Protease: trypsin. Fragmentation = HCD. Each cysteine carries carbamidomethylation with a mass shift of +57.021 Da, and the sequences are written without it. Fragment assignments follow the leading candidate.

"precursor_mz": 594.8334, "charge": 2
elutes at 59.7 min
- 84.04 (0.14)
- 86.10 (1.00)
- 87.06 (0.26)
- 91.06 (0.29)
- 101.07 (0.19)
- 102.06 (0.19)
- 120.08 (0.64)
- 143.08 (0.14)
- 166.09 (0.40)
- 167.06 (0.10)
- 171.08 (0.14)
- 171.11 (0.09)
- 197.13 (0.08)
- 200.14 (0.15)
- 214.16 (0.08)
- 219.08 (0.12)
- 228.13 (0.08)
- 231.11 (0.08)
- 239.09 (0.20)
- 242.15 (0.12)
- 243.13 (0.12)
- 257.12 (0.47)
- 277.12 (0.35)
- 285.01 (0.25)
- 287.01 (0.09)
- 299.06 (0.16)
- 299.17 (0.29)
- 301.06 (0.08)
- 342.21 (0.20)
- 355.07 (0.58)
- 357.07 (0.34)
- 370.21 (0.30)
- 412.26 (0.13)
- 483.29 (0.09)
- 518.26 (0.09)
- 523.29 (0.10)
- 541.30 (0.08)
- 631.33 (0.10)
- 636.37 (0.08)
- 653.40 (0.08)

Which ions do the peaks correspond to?
- imm. E-H2O, 84.04
- imm. L/I, 86.10
- imm. N, 87.06
- imm. Q, 101.07
- imm. E, 102.06
- imm. F, 120.08
- b2, 143.08
- y1, 166.09
- IG internal, 171.11
- NI-CO internal, 200.14
- IQ-CO internal, 214.16
- NI internal, 228.13
- IQ internal, 242.15
- IE internal, 243.13
- b3, 257.12
- y2-H2O, 277.12
- ANI internal, 299.17
- a4, 342.21
- b4, 370.21
- ANII internal, 412.26
- b5, 483.29
- y4-H2O, 518.26
- b6-NH3, 523.29
- b7-NH3, 636.37
- b7, 653.40

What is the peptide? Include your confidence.
AANIIGIQIEF (confident, 99%)

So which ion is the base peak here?
Ion: imm. L/I. m/z: 86.10. Corresponds to the immonium ion of leucine or isoleucine.